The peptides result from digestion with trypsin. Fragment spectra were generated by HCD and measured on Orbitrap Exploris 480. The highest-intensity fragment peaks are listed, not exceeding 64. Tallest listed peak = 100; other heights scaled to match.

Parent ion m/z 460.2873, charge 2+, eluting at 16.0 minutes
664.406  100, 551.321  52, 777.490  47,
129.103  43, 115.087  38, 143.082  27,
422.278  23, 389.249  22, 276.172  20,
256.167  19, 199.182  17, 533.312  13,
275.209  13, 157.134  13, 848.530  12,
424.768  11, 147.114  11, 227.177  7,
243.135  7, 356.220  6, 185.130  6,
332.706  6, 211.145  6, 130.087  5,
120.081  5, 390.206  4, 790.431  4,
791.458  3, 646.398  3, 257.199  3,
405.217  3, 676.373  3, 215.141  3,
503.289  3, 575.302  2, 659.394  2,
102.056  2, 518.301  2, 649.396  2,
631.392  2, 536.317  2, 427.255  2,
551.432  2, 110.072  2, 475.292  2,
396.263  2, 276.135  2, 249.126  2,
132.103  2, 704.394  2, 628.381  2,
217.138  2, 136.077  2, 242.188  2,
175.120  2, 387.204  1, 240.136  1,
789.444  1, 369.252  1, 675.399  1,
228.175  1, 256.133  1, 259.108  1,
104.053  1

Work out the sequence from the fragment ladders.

The precursor is at m/z 460.2873, its charge is 2+, and its neutral mass is 918.560 Da.

The y-ion series, read from the C-terminus, with a start of 19.018 (water plus a proton):
y1 147.114: +128.096 = K
y2 275.209: +128.095 = K
y3 422.278: +147.069 = F
y4 551.321: +129.043 = E
y5 664.406: +113.085 = L/I
y6 777.490: +113.084 = L/I
y7 848.530: +71.040 = A
Step from the final y ion to the whole peptide (MH+): 71.04 = A

b-ion ladder, read starting at the N-terminus, from a single proton (1.007):
b2 143.082: +142.075 = a mass that would fit A + A
b3 256.167: +113.085 = L/I
b4 369.252: +113.085 = L/I

The peptide comes out as AAIIEFKK, calculated mass 918.554 Da. The masses do not tell L from I, so that choice is not read from the ladders.

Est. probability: 99%
Peak assignments: imm(E) 102.056; a2+ 115.087; imm(F) 120.081; y1-H2O+ 129.103; y1-NH3+ 130.087; b2+ 143.082; y1+ 147.114; internal AI-CO 157.134; internal AI 185.130; internal II-CO 199.182; internal IE-CO 215.141; internal II 227.177; a3+ 228.175; internal IE 243.135; b3+ 256.167; y2-H2O+ 257.199; y2+ 275.209; internal FK 276.172; y5++ 332.706; internal IIE 356.220; b4+ 369.252; internal EFK-H2O 387.204; y6++ 389.249; internal IEF 390.206; internal EFK 405.217; y3+ 422.278; y7++ 424.768; internal AIIE 427.255; internal IIEF 503.289; internal IEFK 518.301; y4-H2O+ 533.312; y4+ 551.321; y5-H2O+ 646.398; y5+ 664.406; y6+ 777.490; y7+ 848.530